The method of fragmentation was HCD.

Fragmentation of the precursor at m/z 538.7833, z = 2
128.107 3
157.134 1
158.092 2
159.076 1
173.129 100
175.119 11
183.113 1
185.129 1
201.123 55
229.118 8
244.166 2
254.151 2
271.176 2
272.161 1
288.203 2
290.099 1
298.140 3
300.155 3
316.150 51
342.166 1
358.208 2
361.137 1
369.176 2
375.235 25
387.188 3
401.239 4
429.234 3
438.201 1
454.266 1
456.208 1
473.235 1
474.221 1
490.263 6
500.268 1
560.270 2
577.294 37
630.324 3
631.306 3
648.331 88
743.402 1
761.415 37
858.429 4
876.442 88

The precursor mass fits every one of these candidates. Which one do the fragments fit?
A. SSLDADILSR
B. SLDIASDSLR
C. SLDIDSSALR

The peptide is SLDIASDSLR (B). b and y ions that find a matching peak: 3 for A, 12 for B and 9 for C.

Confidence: 0.99
Labelled peaks:
y1 175.12
y2 288.20
y3 375.24
y4 490.26
y5 577.29
y6 648.33
y7 761.42
y8 876.44
b2 201.12
b3 316.15
b4 429.23
b5 500.27
y1-NH3 158.09
y2-NH3 271.18
y3-NH3 358.21
y4-NH3 473.24
y5-NH3 560.27
y6-H2O 630.32
y6-NH3 631.31
y7-H2O 743.40
y8-H2O 858.43
b2-H2O 183.11
b3-H2O 298.14
a2 173.13
a4 401.24
internal IA-CO 157.13
internal AS 159.08
internal IA 185.13
internal LD 229.12
internal IAS-H2O 254.15
internal IAS 272.16
internal SDS 290.10
internal DIA 300.16
internal ASDS 361.14
internal DIAS 387.19